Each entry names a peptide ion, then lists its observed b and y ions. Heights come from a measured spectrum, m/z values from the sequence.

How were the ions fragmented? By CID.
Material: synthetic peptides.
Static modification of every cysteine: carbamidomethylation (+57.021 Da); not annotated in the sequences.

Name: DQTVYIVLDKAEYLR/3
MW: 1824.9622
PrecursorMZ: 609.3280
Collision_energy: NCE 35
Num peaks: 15
226.1368 20 y3^2
244.0928 90 b2
345.1405 20 b3
390.2242 20 y6^2
444.2089 20 b4
447.7376 20 y7^2
451.2664 30 y3
504.2797 40 y8^2
553.8138 40 y9^2
580.3090 30 y4
651.3461 30 y5
691.8876 519 y11^2
741.4218 350 y12^2
779.4410 10 y6
791.9456 999 y13^2

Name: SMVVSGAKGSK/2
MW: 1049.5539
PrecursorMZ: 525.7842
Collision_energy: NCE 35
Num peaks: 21
219.0798 420 b2
274.1635 20 y6^2
291.1663 70 y3
318.1482 500 b3
367.2138 100 y8^2
409.2155 30 b9^2
417.2166 869 b4
419.2613 50 y4
452.7315 20 b10^2
482.2682 110 y10^2
490.2984 100 y5
504.2487 90 b5
547.3198 320 y6
561.2701 20 b6
632.3073 40 b7
634.3519 999 y7
733.4203 929 y8
760.4022 10 b8
817.4236 40 b9
832.4887 450 y9
904.4557 80 b10

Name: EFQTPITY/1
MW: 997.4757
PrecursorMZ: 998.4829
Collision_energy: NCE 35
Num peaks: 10
283.1288 30 y2
405.1768 20 b3
493.2657 999 y4
506.2245 150 b4
594.3134 220 y5
603.2773 30 b5
716.3614 230 b6
722.3719 90 y6
817.4091 609 b7
869.4404 10 y7

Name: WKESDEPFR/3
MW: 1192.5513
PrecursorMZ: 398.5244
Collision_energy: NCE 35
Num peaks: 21
158.0944 50 b2^2
175.1190 60 y1
210.1237 519 y3^2
266.1317 20 b4^2
274.6450 20 y4^2
315.1815 170 b2
322.1874 150 y2
323.6452 150 b5^2
332.1585 30 y5^2
375.6745 30 y6^2
388.1665 609 b6^2
419.2401 999 y3
436.6929 20 b7^2
440.1958 20 y7^2
444.2242 10 b3
504.2433 290 y8^2
510.2271 130 b8^2
531.2562 60 b4
548.2827 120 y4
646.2831 50 b5
775.3257 90 b6

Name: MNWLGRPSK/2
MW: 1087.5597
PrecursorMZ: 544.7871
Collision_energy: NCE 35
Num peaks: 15
234.1448 20 y2
246.0907 400 b2
272.6637 60 y5^2
329.2057 20 y6^2
331.1976 280 y3
422.2454 579 y7^2
432.1700 699 b3
471.7343 80 b8^2
479.2669 340 y8^2
487.2987 100 y4
657.4042 999 y6
758.3766 400 b6
843.4835 819 y7
942.4614 120 b8
957.5265 120 y8

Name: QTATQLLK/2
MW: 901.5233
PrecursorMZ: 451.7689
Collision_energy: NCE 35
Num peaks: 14
147.1128 646 y1
230.1135 250 b2
260.1969 720 y2
301.1506 29 b3
301.6972 29 y5^2
337.2158 353 y6^2
373.2809 999 y3
402.1983 44 b4
501.3395 970 y4
602.3872 632 y5
643.3409 15 b6
673.4243 691 y6
756.4250 103 b7
774.4720 73 y7

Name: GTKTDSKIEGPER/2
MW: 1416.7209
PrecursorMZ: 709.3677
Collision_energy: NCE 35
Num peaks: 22
388.2191 30 b4
401.2143 30 y3
458.2358 330 y4
503.2460 120 b5
515.7618 20 y9^2
557.7906 60 b11^2
566.2856 80 y10^2
587.2784 120 y5
590.2780 30 b6
630.3331 160 y11^2
680.8570 50 y12^2
700.3624 999 y6
718.3730 40 b7
828.4574 40 y7
831.4570 60 b8
915.4894 280 y8
960.4996 180 b9
1017.5211 20 b10
1030.5164 130 y9
1114.5739 40 b11
1131.5641 190 y10
1243.6165 40 b12

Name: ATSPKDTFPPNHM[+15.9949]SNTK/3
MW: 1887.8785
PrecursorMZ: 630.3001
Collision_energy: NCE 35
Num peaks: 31
367.1685 53 y6^2
424.7111 35 b8^2
449.2354 53 y4
472.7164 35 y8^2
473.2375 70 b9^2
485.2718 18 b5
521.2427 999 y9^2
521.7639 491 b10^2
578.7853 18 b11^2
594.7770 123 y10^2
596.2708 123 y5
600.2988 175 b6
645.3008 105 y11^2
647.3148 53 b12^2
701.3464 53 b7
702.8143 88 y12^2
720.8325 35 b13^2
733.3298 88 y6
766.8618 53 y13^2
815.3881 438 y14^2
821.3699 35 b15^2
847.3727 70 y7
848.4149 648 b8
858.9041 280 y15^2
871.8938 88 b16^2
909.4280 18 y16^2
944.4254 280 y8
945.4677 140 b9
1041.4781 105 y9
1042.5204 53 b10
1156.5634 18 b11

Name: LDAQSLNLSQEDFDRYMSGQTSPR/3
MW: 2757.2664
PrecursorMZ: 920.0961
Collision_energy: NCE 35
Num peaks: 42
300.1554 30 b3
359.2037 20 y3
428.2140 50 b4
460.2514 10 y4
513.7373 10 y9^2
515.2460 30 b5
588.3100 110 y5
591.7878 80 y10^2
628.3301 60 b6
645.3315 40 y6
649.3013 60 y11^2
722.8355 100 y12^2
732.3635 140 y7
742.3730 90 b7
780.3490 90 y13^2
844.8703 240 y14^2
855.4570 110 b8
863.4040 80 y8
866.9105 40 b15^2
908.8996 210 y15^2
942.4891 10 b9
948.4421 40 b16^2
952.4156 739 y16^2
1008.9576 370 y17^2
1013.9624 40 b17^2
1026.4673 70 y9
1057.4784 100 b18^2
1065.9791 909 y18^2
1070.5476 20 b10
1122.5211 509 y19^2
1150.0184 40 b20^2
1166.0371 999 y20^2
1182.5684 20 y10
1200.5422 30 b21^2
1230.0664 180 y21^2
1244.0582 20 b22^2
1265.5850 140 y22^2
1292.5846 20 b23^2
1297.5953 30 y11
1314.6172 20 b12
1323.0985 40 y23^2
1461.6857 10 b13

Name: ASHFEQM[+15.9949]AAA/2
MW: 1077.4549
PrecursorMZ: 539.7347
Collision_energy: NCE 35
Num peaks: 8
424.1738 10 b7^2
459.6924 240 b8^2
495.2109 999 b9^2
507.2232 30 y5
572.2463 10 b5
700.3049 20 b6
847.3403 30 b7
918.3774 50 b8

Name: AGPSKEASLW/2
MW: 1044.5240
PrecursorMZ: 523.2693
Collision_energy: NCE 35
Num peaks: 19
205.0972 440 y1
226.1186 20 b3
313.1506 30 b4
318.1812 110 y2
405.2133 50 y3
410.7136 10 y7^2
421.2243 90 b9^2
441.2456 30 b5
459.2400 999 y8^2
476.2504 20 y4
487.7507 90 y9^2
570.2882 30 b6
605.2930 30 y5
641.3253 140 b7
728.3574 140 b8
733.3879 50 y6
820.4199 20 y7
841.4414 889 b9
917.4727 30 y8

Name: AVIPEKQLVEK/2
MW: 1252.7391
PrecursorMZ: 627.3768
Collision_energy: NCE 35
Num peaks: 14
276.1554 20 y2
284.1969 40 b3
375.2238 20 y3
485.7820 999 y8^2
488.3079 20 y4
542.3240 330 y9^2
616.3665 30 y5
744.4614 70 y6
873.5040 40 y7
879.5298 20 b8
970.5568 619 y8
978.5983 40 b9
1083.6409 30 y9
1107.6409 20 b10

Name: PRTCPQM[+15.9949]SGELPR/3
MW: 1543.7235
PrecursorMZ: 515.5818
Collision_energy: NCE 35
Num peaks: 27
175.1190 20 y1
254.1611 70 b2
258.1234 20 b4^2
272.1717 130 y2
306.6497 30 b5^2
329.6796 30 y6^2
355.2088 30 b3
370.6790 410 b6^2
385.2558 220 y3
403.1973 130 y7^2
444.1967 999 b7^2
467.2266 20 y8^2
487.7128 370 b8^2
515.2395 20 b4
571.3198 480 y5
580.7448 190 b10^2
595.7682 40 y10^2
612.2922 10 b5
637.2868 190 b11^2
646.2921 60 y11^2
658.3519 829 y6
685.8132 10 b12^2
724.3427 30 y12^2
740.3508 200 b6
805.3873 320 y7
887.3862 20 b7
933.4459 10 y8

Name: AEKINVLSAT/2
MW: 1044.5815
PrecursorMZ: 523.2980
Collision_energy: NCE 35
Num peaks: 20
191.1026 100 y2
201.0870 80 b2
278.1347 180 y3
329.1819 100 b3
384.7343 40 b7^2
391.2187 539 y4
423.2582 40 y8^2
428.2504 100 b8^2
442.2660 280 b4
463.7689 500 b9^2
487.7795 80 y9^2
490.2871 200 y5
556.3090 140 b5
604.3301 140 y6
655.3774 759 b6
717.4141 180 y7
768.4614 999 b7
845.5091 240 y8
855.4935 400 b8
926.5306 360 b9